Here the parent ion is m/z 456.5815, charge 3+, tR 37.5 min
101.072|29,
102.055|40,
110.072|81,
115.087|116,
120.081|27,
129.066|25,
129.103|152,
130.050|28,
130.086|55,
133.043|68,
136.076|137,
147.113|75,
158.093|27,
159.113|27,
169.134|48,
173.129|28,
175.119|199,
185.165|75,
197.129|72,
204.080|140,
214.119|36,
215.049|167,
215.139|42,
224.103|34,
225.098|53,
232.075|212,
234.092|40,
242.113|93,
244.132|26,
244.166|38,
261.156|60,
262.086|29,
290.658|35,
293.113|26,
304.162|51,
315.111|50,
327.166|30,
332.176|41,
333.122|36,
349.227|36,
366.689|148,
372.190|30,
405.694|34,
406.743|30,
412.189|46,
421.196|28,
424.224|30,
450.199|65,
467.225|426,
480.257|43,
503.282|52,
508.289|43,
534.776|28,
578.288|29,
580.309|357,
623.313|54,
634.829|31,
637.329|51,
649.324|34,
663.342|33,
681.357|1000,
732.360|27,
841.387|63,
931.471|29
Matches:
1. VLSHNQSVLENK, probability 90%
Mods: none; Chemical formula: C58H98N18O20; Monoisotopic mass: 1366.7205 Da; Cleavages seen: 7 of 11; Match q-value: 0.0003; Measured neutral mass: 1366.723 Da
Ions assigned: 101.072: imm Q, 102.055: imm E, 110.072: imm H, 129.103: y1-H2O+, 130.086: y1-NH3+, 147.113: y1+, 185.165: a2+, 244.132: y2-NH3+, 261.156: y2+, 372.190: y3-H2O+, 424.224: b8-H2O++, 503.282: y4+, 534.776: y9++, 578.288: y10++, 634.829: y11++, 931.471: y8+
Probable second peptide in the scan: AC[Carbamidomethyl]TIYER [z=2] - 175.119: y1+, 232.075: b2+, 304.162: y2+, 333.122: b3+, 467.225: y3+, 580.309: y4+, 681.357: y5+, 841.387: y6+

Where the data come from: The peptides result from digestion with trypsin. Fragmentation type: HCD.